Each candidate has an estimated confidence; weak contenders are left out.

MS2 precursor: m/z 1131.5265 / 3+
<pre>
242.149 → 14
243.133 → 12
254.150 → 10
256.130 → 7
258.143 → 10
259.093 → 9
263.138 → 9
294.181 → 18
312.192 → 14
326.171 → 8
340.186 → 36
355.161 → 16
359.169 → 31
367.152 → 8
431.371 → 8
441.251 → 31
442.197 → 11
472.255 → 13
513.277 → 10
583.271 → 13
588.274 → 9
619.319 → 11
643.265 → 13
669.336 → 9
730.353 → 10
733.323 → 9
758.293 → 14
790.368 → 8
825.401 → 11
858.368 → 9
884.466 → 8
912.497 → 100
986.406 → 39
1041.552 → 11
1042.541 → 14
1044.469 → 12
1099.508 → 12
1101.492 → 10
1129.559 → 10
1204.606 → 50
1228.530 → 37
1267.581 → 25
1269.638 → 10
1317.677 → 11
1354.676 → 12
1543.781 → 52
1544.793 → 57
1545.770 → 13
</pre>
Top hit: [Carbamidomethyl]-GSDSPAADVEIEYVTEEPEIYEPNFIFFK
Confidence in the match: speculative
Neutral mass: 3391.558 Da
Annotation: 243.13 int EI, 256.13 int SPA, 259.09 int EE, 263.14 int YV, 294.18 y2, 340.19 int PEI, 355.16 int PAAD, 359.17 int PNF, 441.25 y3, 472.26 int PNFI, 583.27 int PAADVE, 619.32 int PNFIF, 643.27 b7, 758.29 b8, 912.50 y7, 986.41 b10, 1041.55 y8, 1204.61 y9, 1228.53 b12, 1317.68 y10, 1543.78 y12, 1544.79 y12 13C

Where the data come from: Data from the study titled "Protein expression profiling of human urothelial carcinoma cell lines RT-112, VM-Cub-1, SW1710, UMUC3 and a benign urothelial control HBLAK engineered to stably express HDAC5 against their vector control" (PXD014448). The specimen is from Homo sapiens. Sample conditions: strain: VM-CUB-1; material: cultured cells; genotype: empty vector control; health: urothelial carcinoma; medium: DMEM GlutaMAX with 10% fetal calf serum. Peptides were produced with trypsin as the protease. Spectra from Q Exactive, fragmentation method HCD.